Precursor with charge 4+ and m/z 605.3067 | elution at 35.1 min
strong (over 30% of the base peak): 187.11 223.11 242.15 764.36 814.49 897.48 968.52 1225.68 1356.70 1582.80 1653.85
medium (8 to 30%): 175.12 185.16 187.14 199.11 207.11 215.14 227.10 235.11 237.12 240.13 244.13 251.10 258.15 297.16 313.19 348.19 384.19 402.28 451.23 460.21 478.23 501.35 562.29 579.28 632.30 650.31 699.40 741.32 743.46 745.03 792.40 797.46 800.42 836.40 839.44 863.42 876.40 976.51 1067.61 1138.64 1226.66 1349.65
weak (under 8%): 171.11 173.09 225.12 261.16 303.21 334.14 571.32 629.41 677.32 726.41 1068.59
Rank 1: SVATYDKAPEMSAD[-18.0106]GVANQVVKR (confidence 0.85)
Modifications: dehydration on D14 | Molecular formula: C103H168N30O35S | Theoretical neutral mass: 2417.2009 Da | Bonds covered: 15 of 22 | Protein: 2,3-bisphosphoglycerate-independent phosphoglycerate mutase (SMACR_03693, A0A8S9A4J1) | Position in protein: 368-390 | Species: Sordaria macrospora
Interpreted peaks: y15 (1582.80) | y7 (814.49) | b2 (187.11) | y12 (1225.68) | y13 (1356.70) | y16 (1653.85) | y6 (743.46) | y11 (1138.64) | y1 (175.12) | y3 (402.28) | y10 (1067.61) | b3 (258.15) | int PE (227.10) | y4 (501.35) | y7-NH3 (797.46) | int YDKA (478.23) | b3-H2O (240.13) | int DK (244.13) | int PE-CO (199.11) | b8 (836.40) | y2 (303.21) | int AT (173.09) | y6-NH3 (726.41) | y5 (629.41) | int VA (171.11)

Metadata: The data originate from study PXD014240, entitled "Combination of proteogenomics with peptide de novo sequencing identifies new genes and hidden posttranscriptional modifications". Sample from Sordaria macrospora. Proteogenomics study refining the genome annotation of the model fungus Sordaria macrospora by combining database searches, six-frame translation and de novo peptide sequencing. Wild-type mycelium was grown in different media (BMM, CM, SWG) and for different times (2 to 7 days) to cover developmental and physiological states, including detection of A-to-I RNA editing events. Experimental condition: strain: R19027 (wild type); genotype: wild type; genome: PRJNA391581; material: mycelium; time: 7 days; medium: BMM liquid medium; method: trypsin digestion, pH 8. Digest: trypsin.